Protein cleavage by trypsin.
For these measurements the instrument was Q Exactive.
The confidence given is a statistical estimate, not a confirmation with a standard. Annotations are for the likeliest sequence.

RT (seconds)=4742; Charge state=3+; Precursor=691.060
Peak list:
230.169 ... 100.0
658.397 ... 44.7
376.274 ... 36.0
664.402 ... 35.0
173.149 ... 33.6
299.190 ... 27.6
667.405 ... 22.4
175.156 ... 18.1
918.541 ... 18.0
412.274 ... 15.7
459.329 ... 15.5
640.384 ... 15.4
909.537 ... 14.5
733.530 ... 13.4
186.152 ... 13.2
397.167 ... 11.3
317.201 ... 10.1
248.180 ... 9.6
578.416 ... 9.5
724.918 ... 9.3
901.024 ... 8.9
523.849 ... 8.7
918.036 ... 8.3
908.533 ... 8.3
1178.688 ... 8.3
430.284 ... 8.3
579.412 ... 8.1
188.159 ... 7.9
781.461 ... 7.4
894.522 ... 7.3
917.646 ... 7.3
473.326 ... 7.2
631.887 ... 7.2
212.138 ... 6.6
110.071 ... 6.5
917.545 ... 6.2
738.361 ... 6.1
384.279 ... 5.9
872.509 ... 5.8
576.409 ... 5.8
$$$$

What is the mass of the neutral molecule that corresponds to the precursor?
M = (m/z − 1.00728) × 3 = 2070.158 Da.

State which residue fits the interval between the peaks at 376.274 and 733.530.
With a residue mass of 357.258, lysine (K) with a TMT 6/10/11-plex tag matches the gap of 357.256.

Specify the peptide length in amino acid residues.
Its length is 12 residues.

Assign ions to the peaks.
y1 +K(+229.16) at 376.274, y2 +K(+229.16) at 733.530, y4 +AI at 917.646, y4++ at 459.329, y5++ +E at 523.849, y7++ +SE at 631.887, y8++ +A at 667.405, y9++ +D at 724.918, y10++ +L at 781.461, b1 +(+229.16)-S(+79.97) at 397.167, b4 +LLD at 738.361, b2-H3PO4 at 412.274, b4-H3PO4 at 640.384, precursor-H3PO4+++ at 658.397, intact tag at 230.169

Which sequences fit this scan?
(+229.16)-S(+79.97)LLDASEEAIK(+229.16)K(+229.16)
ID confidence: 99%

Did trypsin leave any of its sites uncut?
Number missed: 1, directly after K11.

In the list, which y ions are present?
y1, y2, y4, y5, y7, y8, y9 and y10.

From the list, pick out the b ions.
b1 and b4.